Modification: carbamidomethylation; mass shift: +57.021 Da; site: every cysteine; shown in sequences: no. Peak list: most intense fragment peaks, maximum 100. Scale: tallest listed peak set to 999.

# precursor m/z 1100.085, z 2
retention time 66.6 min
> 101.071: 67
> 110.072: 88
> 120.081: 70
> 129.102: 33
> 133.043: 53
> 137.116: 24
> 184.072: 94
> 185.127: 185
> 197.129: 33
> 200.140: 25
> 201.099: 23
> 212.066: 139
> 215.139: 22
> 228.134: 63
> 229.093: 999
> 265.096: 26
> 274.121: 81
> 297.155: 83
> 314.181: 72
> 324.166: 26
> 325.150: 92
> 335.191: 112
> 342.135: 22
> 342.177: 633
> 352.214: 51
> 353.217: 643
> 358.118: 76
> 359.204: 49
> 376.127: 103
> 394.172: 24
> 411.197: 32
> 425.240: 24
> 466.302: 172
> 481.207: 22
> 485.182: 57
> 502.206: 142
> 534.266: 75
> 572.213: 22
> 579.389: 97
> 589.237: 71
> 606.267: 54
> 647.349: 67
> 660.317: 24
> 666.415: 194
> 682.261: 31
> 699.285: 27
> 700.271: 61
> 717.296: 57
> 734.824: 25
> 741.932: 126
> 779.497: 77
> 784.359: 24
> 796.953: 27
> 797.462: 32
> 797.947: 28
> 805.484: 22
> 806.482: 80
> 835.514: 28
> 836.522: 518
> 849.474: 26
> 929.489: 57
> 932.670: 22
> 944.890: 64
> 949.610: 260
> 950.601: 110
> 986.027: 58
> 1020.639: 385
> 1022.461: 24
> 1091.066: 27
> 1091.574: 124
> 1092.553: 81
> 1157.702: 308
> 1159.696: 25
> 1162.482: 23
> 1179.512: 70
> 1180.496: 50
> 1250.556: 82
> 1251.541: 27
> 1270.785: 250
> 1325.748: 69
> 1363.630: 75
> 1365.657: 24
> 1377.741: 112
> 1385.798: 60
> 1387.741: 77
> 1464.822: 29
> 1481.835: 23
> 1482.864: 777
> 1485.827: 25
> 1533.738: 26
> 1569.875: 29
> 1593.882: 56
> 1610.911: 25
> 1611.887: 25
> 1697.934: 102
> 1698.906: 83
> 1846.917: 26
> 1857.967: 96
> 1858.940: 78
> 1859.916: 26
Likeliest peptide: NNICSQPDLHAIGLSIIPAR(+10) (almost certain, 99%)
Chemical formula: C88[13C]6H157N25[15N]4O29S | Share of listed intensity explained: 80% | Bonds covered: 17 of 19 | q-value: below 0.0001 | Stretches of unproven order: P18-A19
What each peak is: immonium Q (101.07), immonium H (110.07), immonium C(cam) (133.04), y1+ (185.13), internal NI-CO (200.14), a2+ (201.10), b2-NH3+ (212.07), internal NI (228.13), b2+ (229.09), internal IC (274.12), a3+ (314.18), b3-H2O+ (324.17), b3-NH3+ (325.15), b3+ (342.18), y3+ (353.22), internal CSQ-H2O (358.12), internal CSQ (376.13), y4+ (466.30), b4-NH3+ (485.18), b4+ (502.21), internal PDLHA (534.27), b5-NH3+ (572.21), y5+ (579.39), b5+ (589.24), internal PDLHAI (647.35), y6+ (666.42), b6-H2O+ (699.29), b6-NH3+ (700.27), b6+ (717.30), y14++ (741.93), y7+ (779.50), y15-H2O++ (796.95), y15-NH3++ (797.46), y8+ (836.52), y16++ (849.47), y17++ (929.49), y9+ (949.61), y18++ (986.03), y10+ (1020.64), precursor-H2O++ (1091.07), precursor-NH3++ (1091.57), y11+ (1157.70), b10-NH3+ (1162.48), b10+ (1179.51), b11+ (1250.56), y12+ (1270.79), b12+ (1363.63), y13+ (1385.80), y14+ (1482.86), b14+ (1533.74), y15-NH3+ (1593.88), y15+ (1610.91), y16+ (1697.93), b17+ (1846.92), y17+ (1857.97)

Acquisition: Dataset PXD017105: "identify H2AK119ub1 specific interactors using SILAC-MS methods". Taxon: Homo sapiens. Experimental condition: strain: HEK293T; material: nuclear extract pull-down; extract: mononucleosome pull-down, in-gel digest; bait: H2AK119ub1 mononucleosome and unmodified H2A mononucleosome mixed. The sample was digested using trypsin. The instrument was Q Exactive, and the fragmentation method was HCD.